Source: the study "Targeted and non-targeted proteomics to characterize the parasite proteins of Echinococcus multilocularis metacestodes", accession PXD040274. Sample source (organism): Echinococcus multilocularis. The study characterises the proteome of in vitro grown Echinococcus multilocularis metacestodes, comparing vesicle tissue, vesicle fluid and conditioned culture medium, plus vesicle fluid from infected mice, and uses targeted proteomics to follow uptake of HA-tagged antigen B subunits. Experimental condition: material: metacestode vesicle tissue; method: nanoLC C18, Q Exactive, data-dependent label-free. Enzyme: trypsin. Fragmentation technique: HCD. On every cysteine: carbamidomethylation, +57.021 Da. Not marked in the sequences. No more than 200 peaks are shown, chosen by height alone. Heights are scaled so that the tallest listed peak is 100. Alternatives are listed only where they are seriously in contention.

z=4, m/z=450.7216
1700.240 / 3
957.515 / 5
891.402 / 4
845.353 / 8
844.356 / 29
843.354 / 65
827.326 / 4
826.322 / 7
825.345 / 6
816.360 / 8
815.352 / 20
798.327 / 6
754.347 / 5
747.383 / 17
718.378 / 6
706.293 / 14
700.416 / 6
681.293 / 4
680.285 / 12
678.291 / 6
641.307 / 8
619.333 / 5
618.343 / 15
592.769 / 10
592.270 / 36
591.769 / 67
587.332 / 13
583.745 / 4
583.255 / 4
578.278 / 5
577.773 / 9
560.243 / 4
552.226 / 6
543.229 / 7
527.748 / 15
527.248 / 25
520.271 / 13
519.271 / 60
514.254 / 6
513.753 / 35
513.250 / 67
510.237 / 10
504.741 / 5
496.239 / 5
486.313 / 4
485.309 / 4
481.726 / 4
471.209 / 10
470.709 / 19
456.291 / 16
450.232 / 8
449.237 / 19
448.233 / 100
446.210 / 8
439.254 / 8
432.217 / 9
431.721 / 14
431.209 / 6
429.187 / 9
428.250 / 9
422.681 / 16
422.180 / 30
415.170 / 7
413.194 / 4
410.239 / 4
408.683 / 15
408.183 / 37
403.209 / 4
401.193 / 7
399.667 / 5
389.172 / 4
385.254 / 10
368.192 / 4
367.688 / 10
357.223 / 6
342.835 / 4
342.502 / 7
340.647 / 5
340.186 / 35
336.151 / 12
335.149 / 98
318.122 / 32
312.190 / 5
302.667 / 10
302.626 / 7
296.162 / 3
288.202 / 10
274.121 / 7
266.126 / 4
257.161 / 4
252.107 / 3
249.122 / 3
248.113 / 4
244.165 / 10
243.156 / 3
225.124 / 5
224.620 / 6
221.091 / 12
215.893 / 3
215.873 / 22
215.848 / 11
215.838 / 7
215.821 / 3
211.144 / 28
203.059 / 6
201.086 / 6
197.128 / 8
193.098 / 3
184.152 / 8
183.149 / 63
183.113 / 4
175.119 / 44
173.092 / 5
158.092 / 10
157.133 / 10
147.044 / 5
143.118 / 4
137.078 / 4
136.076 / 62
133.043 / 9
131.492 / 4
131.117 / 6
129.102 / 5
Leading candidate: YGAHNYHPIEVALCR (confident)
Mods: only the fixed ones
Matched intensity: 65%
Backbone bonds with an ion: 12 of 14
Measured neutral mass: 1798.857 Da
Residues whose order the peaks leave open: Y1-G2, A3-H4
Peak identities:
ion	m/z
Imm-C(cam)	133.04
Imm-Y	136.08
Imm-Y iso1	137.08
y1-17	158.09
y1	175.12
int. PI-28	183.15
int. PI-28 iso1	184.15
a2	193.10
int. PI	211.14
b2	221.09
y3^2	224.62
int. HN	252.11
int. GAH	266.13
b3-18	274.12
y2-17	318.12
y2	335.15
y2 iso1	336.15
int. PIE	340.19
a4	401.19
int. HNY	415.17
b7^2	422.18
b7^2 iso1	422.68
b4	429.19
y3-17	431.21
int. PIEV	439.25
y3	448.23
y3 iso1	449.24
b8^2	470.71
b8^2 iso1	471.21
y4	519.27
y4 iso1	520.27
b9^2	527.25
b9^2 iso1	527.75
b5	543.23
b10-17^2	583.26
b10^2	591.77
b10^2 iso1	592.27
b10^2 iso2	592.77
y5	618.34
b11^2	641.31
b6	706.29
y6	747.38
a7	815.35
a7 iso1	816.36
b7-18	825.35
b7-17	826.32
b7-17 iso1	827.33
b7	843.35
b7 iso1	844.36
b7 iso2	845.35
y8	957.52